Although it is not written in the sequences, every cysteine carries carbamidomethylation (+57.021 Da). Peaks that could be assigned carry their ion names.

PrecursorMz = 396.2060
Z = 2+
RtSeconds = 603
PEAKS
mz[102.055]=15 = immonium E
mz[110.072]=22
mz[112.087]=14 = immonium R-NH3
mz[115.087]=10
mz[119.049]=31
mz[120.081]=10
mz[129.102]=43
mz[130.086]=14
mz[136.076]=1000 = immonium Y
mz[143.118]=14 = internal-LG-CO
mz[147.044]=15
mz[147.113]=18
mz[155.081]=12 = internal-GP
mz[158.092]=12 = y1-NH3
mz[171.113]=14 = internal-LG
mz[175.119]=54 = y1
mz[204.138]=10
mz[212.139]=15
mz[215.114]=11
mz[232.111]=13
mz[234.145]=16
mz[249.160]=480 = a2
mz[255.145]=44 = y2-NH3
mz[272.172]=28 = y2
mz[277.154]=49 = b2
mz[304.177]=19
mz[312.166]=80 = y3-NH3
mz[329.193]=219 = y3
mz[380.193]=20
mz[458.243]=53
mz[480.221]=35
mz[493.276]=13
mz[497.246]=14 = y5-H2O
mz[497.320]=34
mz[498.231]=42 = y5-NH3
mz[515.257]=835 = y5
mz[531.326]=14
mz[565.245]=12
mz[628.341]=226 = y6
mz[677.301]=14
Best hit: YLGEGPR
Certainty: secure
Modified residues: none; Calculated mass: 790.3974 Da; Mass error: +0.1 ppm; Cleavages seen: 5 of 6; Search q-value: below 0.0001; Protein: 26S proteasome regulatory subunit 6B (PSMC4, P43686)

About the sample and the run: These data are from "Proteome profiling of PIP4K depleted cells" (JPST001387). Sample origin: Homo sapiens. Experimental condition: strain: U2OS; material: cells. Proteolysis: trypsin. Source instrument: Q Exactive.